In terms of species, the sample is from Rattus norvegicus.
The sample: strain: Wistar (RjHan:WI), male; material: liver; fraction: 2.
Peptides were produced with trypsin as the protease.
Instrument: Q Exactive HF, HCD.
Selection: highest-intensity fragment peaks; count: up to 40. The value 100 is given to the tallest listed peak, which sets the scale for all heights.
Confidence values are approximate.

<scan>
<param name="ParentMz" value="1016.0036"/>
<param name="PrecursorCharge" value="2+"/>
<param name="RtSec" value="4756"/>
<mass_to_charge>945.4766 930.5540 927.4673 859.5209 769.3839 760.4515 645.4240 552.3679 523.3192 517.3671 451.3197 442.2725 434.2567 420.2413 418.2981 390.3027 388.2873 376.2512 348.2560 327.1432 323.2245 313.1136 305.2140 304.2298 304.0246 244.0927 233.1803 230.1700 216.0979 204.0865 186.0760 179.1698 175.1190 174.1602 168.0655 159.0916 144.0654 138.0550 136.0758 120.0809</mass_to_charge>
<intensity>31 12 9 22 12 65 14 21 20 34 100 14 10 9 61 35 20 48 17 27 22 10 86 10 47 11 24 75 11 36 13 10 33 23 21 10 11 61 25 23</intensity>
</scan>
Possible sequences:
- [TMTpro]-AFMDC[Carbamidomethyl]C[Carbamidomethyl]NYITK[TMTpro] | confident, 99%
Chemical formula: C76[13C]14H141N17[15N]4O25S3
Calculated monoisotopic mass: 2029.9921 Da
Backbone bonds with an ion: 5 of 10
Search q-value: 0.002
Species: Rattus norvegicus
Observed mass: 2029.993 Da
Residues whose order the peaks leave open: M3-D4, C5-I9
Fragment assignments: 451.3197: y1, 305.2140: intact tag, 376.2512: b1, 136.0758: imm(Y), 120.0809: imm(F), 552.3679: y2, 523.3192: b2, 348.2560: a1, 769.3839: b4